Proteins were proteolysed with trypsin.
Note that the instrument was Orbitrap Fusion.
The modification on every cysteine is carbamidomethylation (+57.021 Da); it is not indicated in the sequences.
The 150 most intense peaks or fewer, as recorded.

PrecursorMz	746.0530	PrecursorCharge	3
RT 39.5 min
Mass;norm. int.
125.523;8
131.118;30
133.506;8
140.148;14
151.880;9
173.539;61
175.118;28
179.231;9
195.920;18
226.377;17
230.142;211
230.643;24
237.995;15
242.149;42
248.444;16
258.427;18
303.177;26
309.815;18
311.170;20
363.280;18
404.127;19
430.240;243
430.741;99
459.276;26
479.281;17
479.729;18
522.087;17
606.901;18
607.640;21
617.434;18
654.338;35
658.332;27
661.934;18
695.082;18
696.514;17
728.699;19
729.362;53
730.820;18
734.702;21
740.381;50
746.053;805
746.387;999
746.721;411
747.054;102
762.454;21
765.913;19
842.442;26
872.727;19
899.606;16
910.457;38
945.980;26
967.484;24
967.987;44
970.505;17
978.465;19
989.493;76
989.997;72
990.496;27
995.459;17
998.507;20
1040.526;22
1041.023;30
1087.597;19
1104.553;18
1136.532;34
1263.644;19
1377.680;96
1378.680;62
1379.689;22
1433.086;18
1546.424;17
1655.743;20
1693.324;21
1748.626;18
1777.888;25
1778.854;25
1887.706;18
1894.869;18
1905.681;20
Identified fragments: 175.118 y1 +R, 303.177 y2 +Q, 459.276 y3 +R, 230.142 y3 2+, 430.240 y7 2+, 654.338 y11 2+, 242.149 b2 +IQ, 1377.680 b12, 967.484 b17 2+, 658.332 y5-NH3, 729.362 y6-NH3, 842.442 y7-NH3, 910.457 y15-NH3 2+, 945.980 y16-NH3 2+, 989.493 y17-NH3 2+, 311.170 b3-H2O, 998.507 b9-H2O, 740.381 parent-NH3 3+, 746.053 parent 3+, 230.643 y3 2+ iso1, 430.741 y7 2+ iso1, 746.387 parent 3+ iso1, 746.721 parent 3+ iso2, 747.054 parent 3+ iso3, 967.987 b17 2+ iso1, 989.997 y17-NH3 2+ iso1, 990.496 y17-NH3 2+ iso2, 1378.680 b12 iso1, 1379.689 b12 iso2
Top hit: IQSAPRFESVFDLATDRQR, 90%
Monoisotopic mass: 2235.1396 Da | Mass error: -1.1 ppm | Backbone bonds with an ion: 6 of 18 | Order not shown by the fragments: I1-Q2, S3-E8, S9-D12, L13-D16